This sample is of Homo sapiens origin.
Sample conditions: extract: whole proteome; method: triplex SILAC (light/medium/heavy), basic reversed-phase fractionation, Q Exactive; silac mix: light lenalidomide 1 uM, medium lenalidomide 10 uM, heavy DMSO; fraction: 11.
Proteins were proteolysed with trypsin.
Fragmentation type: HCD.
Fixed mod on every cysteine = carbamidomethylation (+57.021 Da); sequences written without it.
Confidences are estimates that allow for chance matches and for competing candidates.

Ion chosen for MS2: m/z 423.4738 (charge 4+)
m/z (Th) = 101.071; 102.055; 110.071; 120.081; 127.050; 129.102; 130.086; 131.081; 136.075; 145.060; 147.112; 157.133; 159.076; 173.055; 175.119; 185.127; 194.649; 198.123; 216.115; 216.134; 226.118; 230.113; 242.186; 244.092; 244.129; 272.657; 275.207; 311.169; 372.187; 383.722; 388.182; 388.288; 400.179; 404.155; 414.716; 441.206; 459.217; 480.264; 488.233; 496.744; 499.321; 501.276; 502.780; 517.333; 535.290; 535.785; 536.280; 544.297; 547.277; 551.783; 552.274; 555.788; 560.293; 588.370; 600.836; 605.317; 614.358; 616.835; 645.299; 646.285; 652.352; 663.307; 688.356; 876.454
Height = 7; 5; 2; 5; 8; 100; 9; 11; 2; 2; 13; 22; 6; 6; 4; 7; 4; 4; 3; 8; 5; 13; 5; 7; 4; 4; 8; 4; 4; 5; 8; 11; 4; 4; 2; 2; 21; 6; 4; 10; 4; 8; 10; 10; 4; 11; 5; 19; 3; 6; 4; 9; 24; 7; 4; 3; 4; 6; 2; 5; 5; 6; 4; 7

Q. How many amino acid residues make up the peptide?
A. The peptide has 15 residues.

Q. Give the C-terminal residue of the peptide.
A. Lysine [K].

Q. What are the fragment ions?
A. immonium Q = 101.071, immonium E = 102.055, y1-H2O = 129.102, y1-NH3 = 130.086, y1 = 147.112, y3 2+ = 194.649, b2-H2O = 198.123, b2 = 216.134, b5 2+ = 230.113, int GDA = 244.092, y2 = 275.207, int KGDA = 372.187, b4 = 388.182, y3 = 388.288, int DKC = 404.155, b5-H2O = 441.206, b5 = 459.217, b9 2+ = 488.233, y4-H2O = 499.321, y8 2+ = 502.780, y4 = 517.333, y14 3+ = 535.290, y9-NH3 2+ = 551.783, y9 2+ = 560.293, y5 = 588.370, y10 2+ = 616.835, y11 2+ = 652.352, y7 = 876.454

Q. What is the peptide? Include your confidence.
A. SKGDALDKCQAELKK
Estimated confidence: 99%
Could also be: none close

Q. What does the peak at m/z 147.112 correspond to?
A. The ion at m/z 147.112 is y1, corresponding to the last residue (K), charge 1+.

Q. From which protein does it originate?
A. BAR/IMD domain-containing adapter protein 2 (BAIAP2, Q9UQB8), residues 129 to 143.